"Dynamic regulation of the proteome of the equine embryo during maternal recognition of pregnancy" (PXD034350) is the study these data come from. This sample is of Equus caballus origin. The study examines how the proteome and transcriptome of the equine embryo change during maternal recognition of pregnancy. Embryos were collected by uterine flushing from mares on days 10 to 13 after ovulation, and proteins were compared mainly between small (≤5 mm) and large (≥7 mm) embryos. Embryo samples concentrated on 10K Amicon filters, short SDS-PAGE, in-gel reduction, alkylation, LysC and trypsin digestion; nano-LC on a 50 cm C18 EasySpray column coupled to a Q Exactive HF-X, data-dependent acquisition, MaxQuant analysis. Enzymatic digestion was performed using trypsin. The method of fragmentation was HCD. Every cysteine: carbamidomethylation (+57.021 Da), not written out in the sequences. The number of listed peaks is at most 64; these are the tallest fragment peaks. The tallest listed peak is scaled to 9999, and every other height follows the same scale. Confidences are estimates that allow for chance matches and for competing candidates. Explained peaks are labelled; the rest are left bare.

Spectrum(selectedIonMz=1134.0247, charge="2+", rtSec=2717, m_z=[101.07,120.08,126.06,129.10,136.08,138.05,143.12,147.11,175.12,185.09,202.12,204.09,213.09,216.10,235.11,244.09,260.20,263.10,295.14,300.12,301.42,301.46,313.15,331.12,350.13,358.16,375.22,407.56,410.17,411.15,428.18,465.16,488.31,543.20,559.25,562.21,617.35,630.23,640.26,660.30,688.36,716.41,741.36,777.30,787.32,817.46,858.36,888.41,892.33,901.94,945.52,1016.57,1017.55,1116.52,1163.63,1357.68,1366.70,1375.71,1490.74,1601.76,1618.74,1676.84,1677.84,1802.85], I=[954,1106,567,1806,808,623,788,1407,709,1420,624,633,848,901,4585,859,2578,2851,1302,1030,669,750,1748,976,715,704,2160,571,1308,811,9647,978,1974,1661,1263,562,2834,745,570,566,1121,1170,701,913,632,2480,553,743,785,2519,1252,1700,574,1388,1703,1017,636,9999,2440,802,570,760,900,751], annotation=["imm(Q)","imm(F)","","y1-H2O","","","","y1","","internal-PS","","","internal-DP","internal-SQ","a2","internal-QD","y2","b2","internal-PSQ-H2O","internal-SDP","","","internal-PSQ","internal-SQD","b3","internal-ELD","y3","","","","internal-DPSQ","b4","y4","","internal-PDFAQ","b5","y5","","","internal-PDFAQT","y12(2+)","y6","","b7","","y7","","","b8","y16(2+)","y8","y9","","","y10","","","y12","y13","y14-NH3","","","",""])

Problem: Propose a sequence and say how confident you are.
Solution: DFSDPSQDPDFAQTVELDLK (prob. 0.99)

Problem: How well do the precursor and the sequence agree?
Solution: Computed m/z 1134.0211, giving +3.1 ppm error.

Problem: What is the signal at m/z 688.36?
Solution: Peak m/z 688.36 -> y12(2+): the last 12 residues (PDFAQTVELDLK), charge 2+.

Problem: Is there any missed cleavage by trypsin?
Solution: The peptide contains none.